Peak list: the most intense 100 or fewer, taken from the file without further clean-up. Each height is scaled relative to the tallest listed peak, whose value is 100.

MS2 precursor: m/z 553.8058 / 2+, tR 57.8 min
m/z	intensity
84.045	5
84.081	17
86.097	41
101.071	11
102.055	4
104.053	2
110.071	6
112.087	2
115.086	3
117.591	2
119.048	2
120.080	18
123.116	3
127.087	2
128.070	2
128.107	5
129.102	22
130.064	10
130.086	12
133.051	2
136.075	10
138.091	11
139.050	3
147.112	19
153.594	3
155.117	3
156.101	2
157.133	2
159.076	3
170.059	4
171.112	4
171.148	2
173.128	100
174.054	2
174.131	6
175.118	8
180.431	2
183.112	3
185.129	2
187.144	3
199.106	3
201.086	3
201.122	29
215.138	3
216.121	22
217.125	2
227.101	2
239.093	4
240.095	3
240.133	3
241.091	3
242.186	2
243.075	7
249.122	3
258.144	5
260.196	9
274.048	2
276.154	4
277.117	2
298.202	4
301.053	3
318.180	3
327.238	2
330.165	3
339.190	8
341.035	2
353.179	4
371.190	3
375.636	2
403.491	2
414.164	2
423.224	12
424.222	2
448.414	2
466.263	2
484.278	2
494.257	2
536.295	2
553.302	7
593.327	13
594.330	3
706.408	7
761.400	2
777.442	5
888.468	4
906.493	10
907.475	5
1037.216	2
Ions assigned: 84.045 [immonium E-H2O], 84.081 [immonium K-NH3], 86.097 [immonium L/I], 102.055 [immonium E], 120.080 [immonium F], 129.102 [y1-H2O], 130.086 [y1-NH3], 147.112 [y1], 157.133 [int AI-CO], 171.112 [int IG], 173.128 [a2], 174.131 [a2 isotope], 183.112 [b2-H2O], 185.129 [int AI], 201.086 [int EA], 201.122 [b2], 249.122 [int FE-CO], 258.144 [y2-H2O], 276.154 [y2], 277.117 [int FE], 318.180 [int GLF], 330.165 [b3], 371.190 [int EAIG], 423.224 [y3], 593.327 [y5], 594.330 [y5 isotope], 706.408 [y6], 777.442 [y7], 906.493 [y8]
Best match: TVEAIGLFEK
Certainty: 99%
Molecular formula: C51H83N11O16
Calculated mass: 1105.6019 Da
Precursor error: -4.4 ppm
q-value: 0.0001
Source protein: Uncharacterized protein (NITMOv2_0971, A0A0K2G8Y3)
Residues: 102-111
Organism: Nitrospira moscoviensis
Neutral mass: 1105.597 Da

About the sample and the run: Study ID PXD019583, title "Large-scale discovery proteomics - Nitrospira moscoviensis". Sample origin: Nitrospira moscoviensis. Conditions of this sample: run type: fraction series; strain: M-1; genome: NZ_CP011801.1; material: cells; medium: NOB mineral salts medium with nitrite; setting: membrane bioreactor, steady state; extract: soluble protein fraction, high pH reversed-phase fractionated; fraction: high pH fraction 4. The proteins were cleaved with trypsin. For these measurements the instrument was Q Exactive.